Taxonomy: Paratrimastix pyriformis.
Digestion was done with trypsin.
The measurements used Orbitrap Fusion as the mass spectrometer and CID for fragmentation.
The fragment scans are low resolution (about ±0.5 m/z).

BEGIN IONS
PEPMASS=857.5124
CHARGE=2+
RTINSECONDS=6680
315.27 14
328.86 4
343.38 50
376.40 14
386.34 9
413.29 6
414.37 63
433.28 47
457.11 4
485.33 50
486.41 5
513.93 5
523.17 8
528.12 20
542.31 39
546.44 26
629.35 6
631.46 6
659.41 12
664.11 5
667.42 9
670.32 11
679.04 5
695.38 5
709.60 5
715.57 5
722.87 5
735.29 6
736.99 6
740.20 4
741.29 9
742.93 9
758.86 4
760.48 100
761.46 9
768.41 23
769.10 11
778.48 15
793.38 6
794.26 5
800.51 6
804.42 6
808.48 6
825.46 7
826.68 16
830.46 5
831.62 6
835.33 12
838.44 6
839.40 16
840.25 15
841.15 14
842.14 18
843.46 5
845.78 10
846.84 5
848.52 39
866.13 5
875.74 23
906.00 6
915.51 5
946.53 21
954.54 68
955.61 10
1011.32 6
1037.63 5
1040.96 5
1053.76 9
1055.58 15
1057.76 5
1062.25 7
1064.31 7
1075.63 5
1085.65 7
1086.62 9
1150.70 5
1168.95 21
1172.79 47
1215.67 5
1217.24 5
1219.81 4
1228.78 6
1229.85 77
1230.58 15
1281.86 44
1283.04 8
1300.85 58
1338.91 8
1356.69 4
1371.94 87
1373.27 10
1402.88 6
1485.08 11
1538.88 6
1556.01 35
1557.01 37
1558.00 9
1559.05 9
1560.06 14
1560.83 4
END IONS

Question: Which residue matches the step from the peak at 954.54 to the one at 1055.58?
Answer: The gap comes to 101.04. The residue that fits is threonine (T), residue mass 101.05.

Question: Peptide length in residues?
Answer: 13 amino acid residues.

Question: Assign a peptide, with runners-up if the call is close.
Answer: [+229.1629]-IAAGPEADTLLGK[+229.1629]
Match confidence: 0.99
Lower-ranked matches: none in contention

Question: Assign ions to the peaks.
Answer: a1 at 315.27, b1 at 343.38, y1 at 376.40, a2 at 386.34, b2 at 414.37, y2 at 433.28, b3 at 485.33, b3+i at 486.41, b4 at 542.31, y3 at 546.44, y4 at 659.41, y5 at 760.48, y5+i at 761.46, b6 at 768.41, b7 at 839.40, p-H2O^2 at 848.52, y6 at 875.74, y7 at 946.53, b8 at 954.54, b8+i at 955.61, b9-H2O at 1037.63, b9 at 1055.58, y8-H2O at 1057.76, y8 at 1075.63, b10-H2O at 1150.70, b10 at 1168.95, y9 at 1172.79, y10 at 1229.85, b11 at 1281.86, b11+i at 1283.04, y11 at 1300.85, b12 at 1338.91, y12 at 1371.94